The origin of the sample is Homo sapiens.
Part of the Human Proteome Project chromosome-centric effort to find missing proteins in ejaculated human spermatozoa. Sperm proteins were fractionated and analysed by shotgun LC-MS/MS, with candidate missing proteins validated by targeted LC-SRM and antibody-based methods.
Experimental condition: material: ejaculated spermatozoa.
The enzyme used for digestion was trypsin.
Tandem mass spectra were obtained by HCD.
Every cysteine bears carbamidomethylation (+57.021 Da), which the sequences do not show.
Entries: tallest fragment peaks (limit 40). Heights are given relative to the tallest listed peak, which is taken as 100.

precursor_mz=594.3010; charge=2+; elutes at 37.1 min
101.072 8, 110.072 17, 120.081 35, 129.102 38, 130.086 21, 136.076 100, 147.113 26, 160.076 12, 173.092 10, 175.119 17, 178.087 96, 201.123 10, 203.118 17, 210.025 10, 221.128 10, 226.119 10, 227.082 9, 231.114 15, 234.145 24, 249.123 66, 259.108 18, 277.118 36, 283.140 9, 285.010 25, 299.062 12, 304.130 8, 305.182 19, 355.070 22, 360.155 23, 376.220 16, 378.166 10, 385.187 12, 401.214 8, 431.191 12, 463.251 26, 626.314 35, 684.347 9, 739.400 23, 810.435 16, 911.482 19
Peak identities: y(1) +K at 147.113 | y(2) +S at 234.145 | y(3) +A at 305.182 | y(4) +A at 376.220 | y(5) +S at 463.251 | y(6) +Y at 626.314 | y(7) +L at 739.400 | y(8) +A at 810.435 | y(9) +T at 911.482 | b(2) +(ac)-YA at 277.118 | b(3) +T at 378.166 | y(1)-H2O at 129.102 | y(1)-NH3 at 130.086 | b(2)-H2O at 259.108 | b(3)-H2O at 360.155 | b(4)-H2O at 431.191 | a(1) at 178.087 | a(2) at 249.123 | internal-AT at 173.092 | Imm-Y at 136.076
Candidate sequences:
#1 (ac)-YATALYSAASK, confident
Chemical formula: C54H82N12O18; Calculated mass: 1186.5870 Da; Precursor mass error: +0.4 ppm; Bond coverage: 9 of 10; Protein: ATP synthase peripheral stalk subunit OSCP, mitochondrial (ATP5PO, P48047); Residues whose order the peaks leave open: Y1-A2